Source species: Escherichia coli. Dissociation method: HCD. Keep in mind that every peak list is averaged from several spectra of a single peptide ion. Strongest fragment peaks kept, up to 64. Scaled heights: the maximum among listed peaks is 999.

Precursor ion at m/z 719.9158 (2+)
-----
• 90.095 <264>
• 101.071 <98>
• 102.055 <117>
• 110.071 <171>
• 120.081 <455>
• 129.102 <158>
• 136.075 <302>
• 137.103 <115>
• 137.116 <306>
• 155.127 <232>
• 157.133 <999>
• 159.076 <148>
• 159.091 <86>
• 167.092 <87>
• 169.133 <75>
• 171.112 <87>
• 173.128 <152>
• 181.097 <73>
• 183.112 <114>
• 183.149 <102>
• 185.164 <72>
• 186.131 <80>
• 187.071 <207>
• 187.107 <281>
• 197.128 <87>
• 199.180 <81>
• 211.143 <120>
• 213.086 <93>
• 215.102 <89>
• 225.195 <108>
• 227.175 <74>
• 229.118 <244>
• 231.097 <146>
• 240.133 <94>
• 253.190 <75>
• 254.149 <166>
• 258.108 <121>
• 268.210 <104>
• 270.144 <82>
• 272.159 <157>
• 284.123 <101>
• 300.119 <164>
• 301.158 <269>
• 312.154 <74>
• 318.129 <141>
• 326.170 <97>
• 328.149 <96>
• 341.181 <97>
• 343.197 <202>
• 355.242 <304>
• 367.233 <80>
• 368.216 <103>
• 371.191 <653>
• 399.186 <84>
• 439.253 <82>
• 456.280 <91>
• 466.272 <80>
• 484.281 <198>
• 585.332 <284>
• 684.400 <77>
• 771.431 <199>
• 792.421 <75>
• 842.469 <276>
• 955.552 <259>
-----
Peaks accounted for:
| m/z | ion |
|---|---|
| 102.06 | imm E |
| 137.12 | y1-H2O |
| 155.13 | y1 |
| 157.13 | a2 |
| 268.21 | y2 |
| 272.16 | a3 |
| 300.12 | int. TES-H2O |
| 318.13 | int. TES |
| 343.20 | a4 |
| 355.24 | y3 |
| 371.19 | b4 |
| 466.27 | y4-H2O |
| 585.33 | y5 |
| 684.40 | y6 |
| 771.43 | y7 |
| 842.47 | y8 |
| 955.55 | b10 |
Peptide: ALDAIIASVTESLK(+8.01)
Reliability: near certain
Other contenders: none found
Mods: a heavy SILAC label on K14; Cleavages seen: 9 of 13; Protein: DNA-binding protein HU-beta (hupB, P0ACF4); Taxon: Escherichia coli; Order not fixed by the main ion series: A1-A4